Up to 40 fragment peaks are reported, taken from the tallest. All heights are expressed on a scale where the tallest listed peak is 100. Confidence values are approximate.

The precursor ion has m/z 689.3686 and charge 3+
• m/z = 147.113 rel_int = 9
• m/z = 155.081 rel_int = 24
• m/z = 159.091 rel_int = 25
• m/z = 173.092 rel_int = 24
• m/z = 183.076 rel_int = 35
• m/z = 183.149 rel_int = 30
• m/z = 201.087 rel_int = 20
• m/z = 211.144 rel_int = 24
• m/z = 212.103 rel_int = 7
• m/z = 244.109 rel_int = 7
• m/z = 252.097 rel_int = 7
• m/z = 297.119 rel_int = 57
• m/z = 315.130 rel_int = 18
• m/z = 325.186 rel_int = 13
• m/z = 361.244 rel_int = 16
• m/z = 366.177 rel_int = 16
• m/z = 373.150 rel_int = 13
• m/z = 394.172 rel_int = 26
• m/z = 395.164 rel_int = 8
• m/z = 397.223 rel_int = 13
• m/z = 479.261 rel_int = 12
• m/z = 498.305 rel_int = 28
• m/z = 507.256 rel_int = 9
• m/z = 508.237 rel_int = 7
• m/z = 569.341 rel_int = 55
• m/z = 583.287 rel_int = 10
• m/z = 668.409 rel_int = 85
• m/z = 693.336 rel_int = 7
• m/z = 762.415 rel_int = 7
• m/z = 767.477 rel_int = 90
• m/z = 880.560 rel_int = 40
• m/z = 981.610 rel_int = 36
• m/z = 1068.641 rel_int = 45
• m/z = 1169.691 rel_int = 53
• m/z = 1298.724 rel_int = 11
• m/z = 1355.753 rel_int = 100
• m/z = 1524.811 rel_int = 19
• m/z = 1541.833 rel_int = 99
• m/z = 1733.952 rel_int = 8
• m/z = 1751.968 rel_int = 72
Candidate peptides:
1) EANPLWGETSTLVVAHTLK - 0.99
Calculated monoisotopic mass: 2065.0844 Da
Precursor error: -0.2 ppm
Intensity explained: 94%
Organism: Flavobacterium johnsoniae
Residues whose order the peaks leave open: E1-A2, P4-L5, T17-L18
Peaks accounted for:
  147.11 y1
  361.24 y3
  498.31 y4
  569.34 y5
  668.41 y6
  767.48 y7
  880.56 y8
  981.61 y9
  1068.64 y10
  1169.69 y11
  1298.72 y12
  1355.75 y13
  1541.83 y14
  1751.97 y16
  201.09 b2
  315.13 b3
  1524.81 y14-NH3
  762.42 y14-H2O++
  1733.95 y16-H2O
  183.08 b2-H2O
  297.12 b3-H2O
  394.17 b4-H2O
  507.26 b5-H2O
  508.24 b5-NH3
  693.34 b6-H2O
  173.09 a2
  183.15 PL-CO internal
  211.14 PL internal
  212.10 NP internal
  244.11 WG internal
  325.19 NPL internal
  373.15 WGE internal
  397.22 PLW internal
  583.29 PLWGE internal
  159.09 immonium W

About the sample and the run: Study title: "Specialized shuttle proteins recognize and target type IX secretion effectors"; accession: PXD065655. The sample material stems from Flavobacterium johnsoniae. The proteins were cleaved with trypsin. Instrument of acquisition: Q Exactive Plus. The peak lists were processed by MaxQuant, which moves fragments of known charge to their 1+ m/z.